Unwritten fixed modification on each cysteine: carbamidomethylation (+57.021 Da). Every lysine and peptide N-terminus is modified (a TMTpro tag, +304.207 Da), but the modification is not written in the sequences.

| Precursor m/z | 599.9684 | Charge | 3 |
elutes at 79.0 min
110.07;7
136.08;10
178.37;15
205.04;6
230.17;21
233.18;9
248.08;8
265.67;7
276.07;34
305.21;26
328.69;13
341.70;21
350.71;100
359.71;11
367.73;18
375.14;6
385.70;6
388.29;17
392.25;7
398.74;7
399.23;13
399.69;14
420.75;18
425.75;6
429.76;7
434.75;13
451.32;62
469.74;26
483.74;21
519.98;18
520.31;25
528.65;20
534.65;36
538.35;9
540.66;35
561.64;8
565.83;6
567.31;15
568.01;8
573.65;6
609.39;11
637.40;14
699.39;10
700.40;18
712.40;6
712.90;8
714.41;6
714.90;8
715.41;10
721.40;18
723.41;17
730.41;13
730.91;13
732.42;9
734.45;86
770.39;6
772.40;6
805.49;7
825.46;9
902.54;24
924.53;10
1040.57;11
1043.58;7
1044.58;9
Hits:
1. S(ph)RTS(ph)PAPWK | 0.65
2. SRT(ph)S(ph)PAPWK | 0.30
Protein match: Serine/arginine repetitive matrix protein 2 (Srrm2, Q8BTI8)
Position in protein: 1810-1818
Organism: Mus musculus
Neutral mass: 1796.883 Da
Ion assignments, taking the likeliest candidate:
110.07;7 = n/a
136.08;10 = n/a
178.37;15 = n/a
205.04;6 = n/a
230.17;21 = n/a
233.18;9 = n/a
248.08;8 = n/a
265.67;7 = b2-H3PO4^2
276.07;34 = n/a
305.21;26 = whole tag
328.69;13 = n/a
341.70;21 = n/a
350.71;100 = n/a
359.71;11 = n/a
367.73;18 = y3^2
375.14;6 = n/a
385.70;6 = n/a
388.29;17 = n/a
392.25;7 = n/a
398.74;7 = n/a
399.23;13 = n/a
399.69;14 = b4-H3PO4^2
420.75;18 = n/a
425.75;6 = n/a
429.76;7 = n/a
434.75;13 = n/a
451.32;62 = y1
469.74;26 = n/a
483.74;21 = b6-H3PO4^2
519.98;18 = n/a
520.31;25 = n/a
528.65;20 = n/a
534.65;36 = n/a
538.35;9 = n/a
540.66;35 = n/a
561.64;8 = n/a
565.83;6 = n/a
567.31;15 = parent-H3PO4^3
568.01;8 = n/a
573.65;6 = n/a
609.39;11 = n/a
637.40;14 = y2
699.39;10 = n/a
700.40;18 = n/a
712.40;6 = n/a
712.90;8 = n/a
714.41;6 = n/a
714.90;8 = n/a
715.41;10 = n/a
721.40;18 = n/a
723.41;17 = n/a
730.41;13 = n/a
730.91;13 = n/a
732.42;9 = n/a
734.45;86 = y3
770.39;6 = n/a
772.40;6 = n/a
805.49;7 = y4
825.46;9 = n/a
902.54;24 = y5
924.53;10 = n/a
1040.57;11 = n/a
1043.58;7 = n/a
1044.58;9 = n/a

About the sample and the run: Sample origin: Mus musculus. The sample: material: pancreas tissue; extract: phosphopeptide enrichment (Fe-NTA). Peptides were generated by digestion with trypsin. Instrument = Orbitrap Fusion Lumos; fragmentation = HCD.